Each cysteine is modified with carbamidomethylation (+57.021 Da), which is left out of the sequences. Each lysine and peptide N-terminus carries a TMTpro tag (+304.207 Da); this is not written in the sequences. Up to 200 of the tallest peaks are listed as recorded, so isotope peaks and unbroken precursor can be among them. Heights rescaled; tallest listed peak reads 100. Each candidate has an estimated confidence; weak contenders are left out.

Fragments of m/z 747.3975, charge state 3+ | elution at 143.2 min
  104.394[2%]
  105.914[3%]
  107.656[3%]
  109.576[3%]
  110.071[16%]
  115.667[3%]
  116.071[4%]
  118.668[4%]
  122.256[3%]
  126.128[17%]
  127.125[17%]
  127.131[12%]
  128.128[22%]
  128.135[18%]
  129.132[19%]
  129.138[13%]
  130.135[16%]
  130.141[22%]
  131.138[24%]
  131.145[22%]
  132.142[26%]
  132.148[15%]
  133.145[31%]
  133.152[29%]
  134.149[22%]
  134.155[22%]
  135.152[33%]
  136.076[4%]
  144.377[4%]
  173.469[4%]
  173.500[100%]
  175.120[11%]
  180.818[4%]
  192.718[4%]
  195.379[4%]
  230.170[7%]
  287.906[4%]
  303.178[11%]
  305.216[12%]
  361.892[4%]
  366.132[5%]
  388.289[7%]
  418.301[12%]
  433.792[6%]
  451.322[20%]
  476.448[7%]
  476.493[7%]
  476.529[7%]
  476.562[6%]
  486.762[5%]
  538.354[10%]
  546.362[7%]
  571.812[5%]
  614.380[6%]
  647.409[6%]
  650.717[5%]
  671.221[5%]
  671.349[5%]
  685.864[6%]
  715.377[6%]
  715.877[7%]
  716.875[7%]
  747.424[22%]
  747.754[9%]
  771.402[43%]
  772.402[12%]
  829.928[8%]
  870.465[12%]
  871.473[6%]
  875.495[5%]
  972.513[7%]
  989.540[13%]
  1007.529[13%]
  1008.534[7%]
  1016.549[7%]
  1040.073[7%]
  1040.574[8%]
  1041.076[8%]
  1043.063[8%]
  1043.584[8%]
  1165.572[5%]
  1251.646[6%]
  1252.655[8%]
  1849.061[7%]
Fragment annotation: 175.120 is y1 +R; 303.178 is y2 +Q; 771.402 is y6; 870.465 is y7 +V; 1007.529 is y8 +H; 1251.646 is y10 +PF; 418.301 is b1 +I; 546.362 is b2 +Q; 647.409 is b3 +T; 875.495 is b5 +NN; 989.540 is b6 +N; 685.864 is b9 2+ +PFH; 972.513 is b6-NH3; 110.071 is Imm-H; 305.216 is cleaved tag; 126.128 is reporter; 127.125 is reporter; 127.131 is reporter; 128.128 is reporter; 128.135 is reporter; 129.132 is reporter; 129.138 is reporter; 130.135 is reporter; 130.141 is reporter; 131.138 is reporter; 131.145 is reporter; 132.142 is reporter; 132.148 is reporter; 133.145 is reporter; 133.152 is reporter; 134.149 is reporter; 134.155 is reporter; 135.152 is reporter; 772.402 is y6 isotope; 871.473 is y7 isotope; 1008.534 is y8 isotope; 1252.655 is y10 isotope
Interpretation: IQTNNNPFHVPIEEQR
Chance of being right: 99%
Molecular formula: C92[13C]7H155N27[15N]2O30 | Calculated mass: 2239.1670 Da | Share of listed intensity explained: 60% | From protein: Transcription factor p65 (Rela, Q04207) | Stretches of unproven order: P7-F8, P11-E14

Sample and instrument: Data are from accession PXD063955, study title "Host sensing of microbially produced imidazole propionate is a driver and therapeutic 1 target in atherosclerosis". Sample: Mus musculus. Enzyme used for proteolysis: trypsin. Spectra from Orbitrap Fusion, fragmentation method HCD.